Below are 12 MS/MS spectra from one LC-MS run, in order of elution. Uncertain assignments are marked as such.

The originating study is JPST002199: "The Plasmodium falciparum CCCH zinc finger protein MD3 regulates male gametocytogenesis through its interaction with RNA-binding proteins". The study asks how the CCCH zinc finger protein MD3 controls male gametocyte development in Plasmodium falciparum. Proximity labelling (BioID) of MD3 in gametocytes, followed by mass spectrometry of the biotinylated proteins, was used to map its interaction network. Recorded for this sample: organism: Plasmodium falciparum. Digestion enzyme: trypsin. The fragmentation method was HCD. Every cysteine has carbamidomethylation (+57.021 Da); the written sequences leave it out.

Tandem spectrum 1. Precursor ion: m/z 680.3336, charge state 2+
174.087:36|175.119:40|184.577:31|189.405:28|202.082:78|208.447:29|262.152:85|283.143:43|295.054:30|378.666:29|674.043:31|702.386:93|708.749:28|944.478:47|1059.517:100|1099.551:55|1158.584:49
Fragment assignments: 175.119 (y1+), 702.386 (y6+), 944.478 (y8+), 1059.517 (y9+), 1158.584 (y10+), 202.082 (b2+), 283.143 (b3-H2O+), 174.087 (a2+)
Sequence: NSVDNQSNVLNR - 90%
Precursor mass error: -0.9 ppm
Share of listed intensity explained: 58%
Backbone bonds with an ion: 5 of 11
Measured neutral mass: 1358.653 Da
Cleavage: one end was not made by the enzyme

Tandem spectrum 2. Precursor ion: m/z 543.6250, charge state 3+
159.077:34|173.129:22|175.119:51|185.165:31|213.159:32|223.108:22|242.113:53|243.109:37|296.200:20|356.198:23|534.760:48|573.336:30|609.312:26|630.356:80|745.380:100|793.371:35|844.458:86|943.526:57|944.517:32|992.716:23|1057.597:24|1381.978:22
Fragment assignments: 573.336 (y6+), 630.356 (y7+), 745.380 (y8+), 844.458 (y9+), 943.526 (y10+), 159.077 (b2+), 242.113 (b3-H2O+), 185.165 (int(LV-CO)), 213.159 (int(LV)), 243.109 (int(NQ))
Sequence: ASTANQLVVDGPSKGGK - 90%
Precursor mass error: +0.1 ppm
Share of listed intensity explained: 61%
Backbone bonds with an ion: 6 of 16
Measured neutral mass: 1627.853 Da
Cleavage: one end was not made by the enzyme

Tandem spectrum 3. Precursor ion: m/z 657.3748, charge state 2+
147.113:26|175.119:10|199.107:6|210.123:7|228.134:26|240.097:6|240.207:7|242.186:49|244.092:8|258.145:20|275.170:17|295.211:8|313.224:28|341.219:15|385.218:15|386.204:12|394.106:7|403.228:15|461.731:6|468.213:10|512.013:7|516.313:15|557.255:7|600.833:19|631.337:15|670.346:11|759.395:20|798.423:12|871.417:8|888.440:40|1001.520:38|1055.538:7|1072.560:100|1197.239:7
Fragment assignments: 147.113 (y1+), 275.170 (y2+), 403.228 (y3+), 516.313 (y4+), 631.337 (y5+), 759.395 (y6+), 888.440 (y7+), 1001.520 (y8+), 1072.560 (y9+), 600.833 (y10++), 242.186 (b2+), 313.224 (b3+), 798.423 (b7+), 258.145 (y2-NH3+), 385.218 (y3-H2O+), 386.204 (y3-NH3+), 871.417 (y7-NH3+), 1055.538 (y9-NH3+), 295.211 (b3-H2O+), 244.092 (int(QD))
Sequence: LKAIEQDLQQK - 99%
Precursor mass error: -0.0 ppm
Share of listed intensity explained: 78%
Backbone bonds with an ion: 10 of 10
Measured neutral mass: 1312.735 Da
Cleavage: one end was not made by the enzyme

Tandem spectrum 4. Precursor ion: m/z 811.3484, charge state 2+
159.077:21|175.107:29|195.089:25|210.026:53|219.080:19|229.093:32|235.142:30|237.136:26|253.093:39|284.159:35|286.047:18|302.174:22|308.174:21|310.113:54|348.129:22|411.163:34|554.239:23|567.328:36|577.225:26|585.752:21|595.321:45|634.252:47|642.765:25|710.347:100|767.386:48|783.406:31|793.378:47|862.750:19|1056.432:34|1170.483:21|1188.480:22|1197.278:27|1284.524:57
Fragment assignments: 175.107 (y2+), 219.080 (b2+), 1056.432 (b9+), 1170.483 (b10+), 1284.524 (b11+), 642.765 (b11++), 577.225 (b10-NH3++), 634.252 (b11-NH3++)
Sequence: MSEIHTNNENNYVG - 90%
Precursor mass error: -1.0 ppm
Share of listed intensity explained: 23%
Backbone bonds with an ion: 5 of 13
Measured neutral mass: 1620.682 Da
Cleavage: one end was not made by the enzyme

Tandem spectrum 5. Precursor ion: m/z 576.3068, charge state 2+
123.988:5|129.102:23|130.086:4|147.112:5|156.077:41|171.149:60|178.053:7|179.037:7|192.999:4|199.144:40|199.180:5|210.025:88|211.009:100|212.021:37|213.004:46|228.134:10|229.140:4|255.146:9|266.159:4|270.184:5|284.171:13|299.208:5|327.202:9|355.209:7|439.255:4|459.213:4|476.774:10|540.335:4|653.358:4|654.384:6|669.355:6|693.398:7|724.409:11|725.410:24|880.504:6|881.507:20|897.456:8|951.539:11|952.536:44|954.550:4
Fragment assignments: 156.077 (y1+), 255.146 (y2+), 693.398 (y6+), 459.213 (b5+), 669.355 (b7+), 897.456 (b9+)
Sequence: KGSGEPLIDVH - 65%
Measured neutral mass: 1150.599 Da

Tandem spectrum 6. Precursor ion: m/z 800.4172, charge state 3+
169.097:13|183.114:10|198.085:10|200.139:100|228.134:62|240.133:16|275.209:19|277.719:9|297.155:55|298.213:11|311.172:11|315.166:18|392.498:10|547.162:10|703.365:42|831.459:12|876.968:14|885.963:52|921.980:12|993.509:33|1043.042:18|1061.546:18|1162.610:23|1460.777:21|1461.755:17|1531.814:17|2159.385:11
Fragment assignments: 275.209 (y2+), 703.365 (y6+), 831.459 (y7+), 1061.546 (y9+), 1162.610 (y10+), 1460.777 (y13+), 1531.814 (y14+), 885.963 (y17++), 993.509 (y20++), 1043.042 (y21++), 228.134 (b2+), 315.166 (b3+), 876.968 (y17-H2O++), 297.155 (b3-H2O+), 200.139 (a2+), 169.097 (int(AP)), 240.133 (int(APA)), 311.172 (int(APAA))
Sequence: NLSVGSAPAAAAQVTTEKPSEDKK - 90%
Precursor mass error: -1.8 ppm
Share of listed intensity explained: 84%
Backbone bonds with an ion: 11 of 23
Measured neutral mass: 2398.230 Da
Cleavage: one end was not made by the enzyme

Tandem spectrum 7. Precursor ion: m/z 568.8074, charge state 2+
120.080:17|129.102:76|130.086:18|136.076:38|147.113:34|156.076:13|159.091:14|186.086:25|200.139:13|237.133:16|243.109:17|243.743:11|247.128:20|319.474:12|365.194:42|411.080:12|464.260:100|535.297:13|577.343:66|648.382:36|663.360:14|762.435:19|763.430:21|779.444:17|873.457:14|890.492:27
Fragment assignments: 247.128 (y2+), 365.194 (b3+), 464.260 (b4+), 577.343 (b5+), 648.382 (b6+), 762.435 (b7+), 890.492 (b8+), 873.457 (b8-NH3+), 200.139 (a2+), 186.086 (int(AN)), 237.133 (int(HV)), 243.109 (int(NQ))
Sequence: NIHVIANQLD - 98%
Precursor mass error: +1.5 ppm
Share of listed intensity explained: 56%
Backbone bonds with an ion: 6 of 9
Measured neutral mass: 1135.600 Da

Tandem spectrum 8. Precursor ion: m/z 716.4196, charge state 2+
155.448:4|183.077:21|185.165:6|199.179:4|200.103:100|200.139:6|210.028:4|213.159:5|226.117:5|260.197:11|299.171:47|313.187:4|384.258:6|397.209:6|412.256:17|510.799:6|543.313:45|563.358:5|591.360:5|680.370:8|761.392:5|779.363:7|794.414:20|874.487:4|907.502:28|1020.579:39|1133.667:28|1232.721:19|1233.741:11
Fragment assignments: 260.197 (y2+), 543.313 (y5+), 680.370 (y6+), 794.414 (y7+), 907.502 (y8+), 1020.579 (y9+), 510.799 (y9++), 1133.667 (y10+), 1232.721 (y11+), 200.103 (b2+), 299.171 (b3+), 412.256 (b4+), 183.077 (b2-NH3+), 384.258 (a4+), 185.165 (int(VI-CO)), 213.159 (int(VI)), 397.209 (int(PGEI))
Sequence: AQVIILNHPGEIK - 99%
Precursor mass error: +0.1 ppm
Share of listed intensity explained: 86%
Backbone bonds with an ion: 8 of 12
Measured neutral mass: 1430.825 Da
Cleavage: one end was not made by the enzyme

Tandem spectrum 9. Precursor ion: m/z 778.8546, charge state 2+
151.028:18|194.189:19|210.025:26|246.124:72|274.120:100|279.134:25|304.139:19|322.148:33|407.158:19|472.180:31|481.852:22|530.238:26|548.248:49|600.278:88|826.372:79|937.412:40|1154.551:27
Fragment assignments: 279.134 (y2+), 600.278 (y5+), 826.372 (y7+), 1154.551 (y10+), 274.120 (b2+), 937.412 (y8-NH3+), 472.180 (b4-H2O+), 246.124 (a2+), 304.139 (int(PSH-H2O)), 322.148 (int(PSH)), 548.248 (int(PEPSH))
Sequence: SWESLQPEPSHPY - 90%
Precursor mass error: +0.2 ppm
Share of listed intensity explained: 81%
Backbone bonds with an ion: 5 of 12
Measured neutral mass: 1555.695 Da
Cleavage: one end was not made by the enzyme

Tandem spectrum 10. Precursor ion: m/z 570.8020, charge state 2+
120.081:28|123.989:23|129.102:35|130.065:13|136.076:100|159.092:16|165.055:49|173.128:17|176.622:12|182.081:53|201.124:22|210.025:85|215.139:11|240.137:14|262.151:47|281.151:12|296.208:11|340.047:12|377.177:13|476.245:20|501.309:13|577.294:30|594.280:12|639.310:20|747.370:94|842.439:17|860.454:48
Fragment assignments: 182.081 (y1+), 281.151 (y2+), 747.370 (b7+), 860.454 (b8+), 842.439 (b8-H2O+), 173.128 (int(TV-CO)), 201.124 (int(TV)), 136.076 (imm Y)
Sequence: KTVTAMDIVY - 90%
Precursor mass error: -0.2 ppm
Share of listed intensity explained: 44%
Backbone bonds with an ion: 3 of 9
Measured neutral mass: 1139.589 Da
Cleavage: one end was not made by the enzyme

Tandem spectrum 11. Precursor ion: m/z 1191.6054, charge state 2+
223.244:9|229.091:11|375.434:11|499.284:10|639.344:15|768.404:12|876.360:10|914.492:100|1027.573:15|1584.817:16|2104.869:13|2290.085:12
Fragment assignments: 914.492 (y8+), 1027.573 (y9+), 1584.817 (y14+), 229.091 (b2+), 499.284 (y4-H2O+), 639.344 (int(PSNVQI))
Sequence: NNLNNNITDNNIIPSNVQIEK selected as M+1 - 55%
Measured neutral mass: 2381.196 Da (M+1 peak)

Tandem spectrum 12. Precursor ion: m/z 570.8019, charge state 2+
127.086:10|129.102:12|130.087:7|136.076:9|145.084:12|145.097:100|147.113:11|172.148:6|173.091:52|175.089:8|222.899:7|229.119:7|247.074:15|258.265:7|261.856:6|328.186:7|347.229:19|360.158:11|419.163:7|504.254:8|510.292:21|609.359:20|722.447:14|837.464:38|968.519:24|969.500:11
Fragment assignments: 147.113 (y1+), 347.229 (y3+), 510.292 (y4+), 609.359 (y5+), 722.447 (y6+), 837.464 (y7+), 968.519 (y8+), 173.091 (b2+), 419.163 (b4+), 129.102 (y1-H2O+), 130.087 (y1-NH3+), 145.097 (a2+), 229.119 (int(DI)), 247.074 (int(MD)), 328.186 (int(DIV)), 360.158 (int(MDI)), 136.076 (imm Y)
Sequence: TAMDIVYSLK - 99%
Precursor mass error: -0.4 ppm
Share of listed intensity explained: 83%
Backbone bonds with an ion: 7 of 9
Measured neutral mass: 1139.589 Da
Cleavage: one end was not made by the enzyme